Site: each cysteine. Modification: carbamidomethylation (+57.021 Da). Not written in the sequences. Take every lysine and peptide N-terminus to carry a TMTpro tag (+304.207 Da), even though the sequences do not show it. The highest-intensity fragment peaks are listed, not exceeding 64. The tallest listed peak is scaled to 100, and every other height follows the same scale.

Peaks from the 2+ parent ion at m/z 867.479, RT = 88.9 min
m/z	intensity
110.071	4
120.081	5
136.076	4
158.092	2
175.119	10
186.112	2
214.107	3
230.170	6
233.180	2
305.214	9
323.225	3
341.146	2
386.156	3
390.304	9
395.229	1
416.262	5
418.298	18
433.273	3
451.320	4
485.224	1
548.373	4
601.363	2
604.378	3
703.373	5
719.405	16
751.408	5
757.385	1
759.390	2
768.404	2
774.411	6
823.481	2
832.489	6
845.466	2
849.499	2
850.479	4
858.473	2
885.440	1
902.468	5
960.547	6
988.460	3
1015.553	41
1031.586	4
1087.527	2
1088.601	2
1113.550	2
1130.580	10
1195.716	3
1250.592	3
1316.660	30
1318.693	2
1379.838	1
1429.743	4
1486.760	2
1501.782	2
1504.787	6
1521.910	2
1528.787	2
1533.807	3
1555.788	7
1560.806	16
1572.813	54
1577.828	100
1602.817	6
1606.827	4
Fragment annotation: 175.119 -> y1 +R; 416.262 -> y3 +QL; 703.373 -> y6 +GTE; 774.411 -> y7 +A; 902.468 -> y8 +Q; 1015.553 -> y9 +L; 1130.580 -> y10 +D; 1316.660 -> y11 +W; 418.298 -> b1 +I; 604.378 -> b2 +W; 719.405 -> b3 +D; 832.489 -> b4 +L; 960.547 -> b5 +Q; 1031.586 -> b6 +A; 1088.601 -> b7 +G; 1318.693 -> b9 +TE; 158.092 -> y1-NH3; 757.385 -> y7-NH3; 885.440 -> y8-NH3; 1113.550 -> y10-NH3; 390.304 -> a1; 858.473 -> precursor-H2O^2; 305.214 -> tag ion
Proposed peptide: IWDLQAGTEQLR
Assignment confidence: 99%
Alternative assignments: none
PTMs: only the fixed ones
Calculated monoisotopic mass: 1732.9433 Da
Matched intensity: 41%
Neutral mass: 1732.943 Da
Stretches of unproven order: T8-E9, Q10-L11

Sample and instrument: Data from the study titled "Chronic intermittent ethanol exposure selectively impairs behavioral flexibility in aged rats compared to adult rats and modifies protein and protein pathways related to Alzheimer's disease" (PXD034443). Sample: Rattus norvegicus. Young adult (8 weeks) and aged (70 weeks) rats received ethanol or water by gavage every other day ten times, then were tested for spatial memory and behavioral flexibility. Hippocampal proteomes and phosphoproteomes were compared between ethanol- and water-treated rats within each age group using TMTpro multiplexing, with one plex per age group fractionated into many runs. The sample: material: hippocampus; time: young adult (8 weeks old at start); tmt mix: ethanol gavage and water gavage rats; fraction: 7. The digesting enzyme was trypsin. The measurements were made on Q Exactive HF.